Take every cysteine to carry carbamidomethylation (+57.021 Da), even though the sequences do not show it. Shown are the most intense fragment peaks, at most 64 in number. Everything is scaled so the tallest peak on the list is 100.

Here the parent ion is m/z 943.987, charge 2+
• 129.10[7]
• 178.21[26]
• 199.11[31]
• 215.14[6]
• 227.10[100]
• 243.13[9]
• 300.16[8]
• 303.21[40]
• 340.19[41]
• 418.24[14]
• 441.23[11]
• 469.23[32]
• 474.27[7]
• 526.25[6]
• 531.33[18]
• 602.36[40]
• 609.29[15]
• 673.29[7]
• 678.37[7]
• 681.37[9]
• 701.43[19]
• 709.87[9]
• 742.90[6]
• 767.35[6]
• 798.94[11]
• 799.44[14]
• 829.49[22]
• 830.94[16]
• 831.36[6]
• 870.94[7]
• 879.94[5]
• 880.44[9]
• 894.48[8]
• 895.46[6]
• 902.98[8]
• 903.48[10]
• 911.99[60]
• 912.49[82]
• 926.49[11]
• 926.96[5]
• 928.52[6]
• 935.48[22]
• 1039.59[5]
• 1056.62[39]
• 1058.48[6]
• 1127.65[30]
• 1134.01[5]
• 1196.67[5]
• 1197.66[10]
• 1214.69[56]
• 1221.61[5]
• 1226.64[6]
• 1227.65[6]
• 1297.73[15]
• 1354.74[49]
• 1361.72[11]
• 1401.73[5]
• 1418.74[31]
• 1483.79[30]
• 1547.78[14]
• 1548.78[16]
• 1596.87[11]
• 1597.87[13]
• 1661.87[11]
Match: PELEGM[+15.9949]SALNQVAIDRK (very high, 99%)
Elemental formula: C79H135N23O28S
Monoisotopic mass: 1885.9568 Da
Explained intensity: 89%
Order not shown by the fragments: L9-N10
Explained peaks: 303.21 -> y2; 418.24 -> y3; 531.33 -> y4; 602.36 -> y5; 701.43 -> y6; 829.49 -> y7; 1056.62 -> y9; 1127.65 -> y10; 1214.69 -> y11; 1361.72 -> y12; 681.37 -> y12^2; 1418.74 -> y13; 709.87 -> y13^2; 1547.78 -> y14; 830.94 -> y15^2; 895.46 -> y16^2; 227.10 -> b2; 340.19 -> b3; 469.23 -> b4; 526.25 -> b5; 673.29 -> b6; 831.36 -> b8; 1058.48 -> b10; 870.94 -> b16^2; 129.10 -> y1-H2O; 1039.59 -> y9-NH3; 1196.67 -> y11-H2O; 1197.66 -> y11-NH3; 1297.73 -> y12-CH4SO; 1354.74 -> y13-CH4SO; 1401.73 -> y13-NH3; 1483.79 -> y14-CH4SO; 1596.87 -> y15-CH4SO; 798.94 -> y15-CH4SO^2; 609.29 -> b6-CH4SO; 767.35 -> b8-CH4SO; 880.44 -> b9-CH4SO; 1221.61 -> b12-CH4SO; 199.11 -> a2; 441.23 -> a4; 911.99 -> prec-CH4SO^2; 935.48 -> prec-NH3^2; 215.14 -> internal-EL-CO; 243.13 -> internal-EL; 300.16 -> internal-LEG; 799.44 -> y15-CH4SO^2+i; 912.49 -> prec-CH4SO^2+i; 1548.78 -> y14+i; 1597.87 -> y15-CH4SO+i

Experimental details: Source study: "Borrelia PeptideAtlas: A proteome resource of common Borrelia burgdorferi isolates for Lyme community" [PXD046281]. The sample derives from Borreliella burgdorferi. Experimental condition: run type: fraction series; strain: B31-5A4; extract: total proteome, high pH reversed-phase fractionation; fraction: fraction 5.